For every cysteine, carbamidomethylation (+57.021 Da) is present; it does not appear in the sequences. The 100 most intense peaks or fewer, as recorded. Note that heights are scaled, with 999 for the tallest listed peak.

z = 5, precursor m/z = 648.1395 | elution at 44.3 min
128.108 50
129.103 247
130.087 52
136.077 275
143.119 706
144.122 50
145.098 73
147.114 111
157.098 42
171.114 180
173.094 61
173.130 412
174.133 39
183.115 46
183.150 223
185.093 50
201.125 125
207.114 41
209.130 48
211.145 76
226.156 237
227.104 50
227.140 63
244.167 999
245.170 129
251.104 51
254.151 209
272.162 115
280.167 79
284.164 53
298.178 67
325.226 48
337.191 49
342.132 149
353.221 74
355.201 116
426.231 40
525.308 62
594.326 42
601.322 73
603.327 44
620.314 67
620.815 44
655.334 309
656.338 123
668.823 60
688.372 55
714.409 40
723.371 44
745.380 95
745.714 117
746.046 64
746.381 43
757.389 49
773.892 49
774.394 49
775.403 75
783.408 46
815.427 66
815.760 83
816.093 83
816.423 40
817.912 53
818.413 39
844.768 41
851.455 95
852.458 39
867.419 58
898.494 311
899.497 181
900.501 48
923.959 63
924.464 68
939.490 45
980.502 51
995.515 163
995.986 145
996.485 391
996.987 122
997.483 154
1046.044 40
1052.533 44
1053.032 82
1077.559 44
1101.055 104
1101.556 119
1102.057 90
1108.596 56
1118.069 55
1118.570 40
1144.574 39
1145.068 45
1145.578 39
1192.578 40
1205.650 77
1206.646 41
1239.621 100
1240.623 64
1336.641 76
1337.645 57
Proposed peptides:
1. GITVTAYSPLGSPDRPWAKPEDPSLLEDPK, near certain
Chemical formula: C146H226N36O47; Theoretical neutral mass: 3235.6401 Da; Precursor error: +6.5 ppm; Matched intensity: 71%; Backbone bonds with an ion: 11 of 29; Measured neutral mass: 3235.661 Da
Peak identities:
244.17 → y2
143.12 → a2
173.13 → internal TV-CO
898.49 → y8
655.33 → internal PSLLED
136.08 → imm. Y
129.10 → y1-H2O
226.16 → y2-H2O
183.15 → internal PL-CO
254.15 → b3-H2O
899.50 → y8 13C
171.11 → b2
995.52 → y9-H2O
342.13 → internal PED
245.17 → y2 13C
201.13 → internal TV
656.34 → internal PSLLED 13C
745.71 → y20³⁺ 13C
355.20 → internal KPE
272.16 → b3
147.11 → y1
1239.62 → y11
745.38 → y20³⁺
815.76 → y22³⁺ 13C
816.09 → y22³⁺ 13C2
280.17 → internal SPL-H2O
211.15 → internal PL
775.40 → b8-H2O
353.22 → b4-H2O
601.32 → y5
145.10 → internal TA-CO
298.18 → internal SPL
620.31 → y11²⁺
815.43 → y22³⁺
746.05 → y20³⁺ 13C2
1240.62 → y11 13C
227.14 → y2-NH3
525.31 → b6-H2O
173.09 → internal TA
688.37 → b7-H2O
130.09 → y1-NH3
251.10 → internal YS
227.10 → internal PE
144.12 → a2 13C
185.09 → internal SP
337.19 → internal KPE-H2O
900.50 → y8 13C2
183.12 → internal TV-H2O
939.49 → y16²⁺
620.82 → y11²⁺ 13C
746.38 → y20³⁺ 13C3
157.10 → internal SP-CO
714.41 → y6
816.42 → y22³⁺ 13C3
174.13 → internal TV-CO 13C

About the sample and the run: Source organism: Homo sapiens. The peptides result from digestion with trypsin. MS2 fragmentation method: HCD.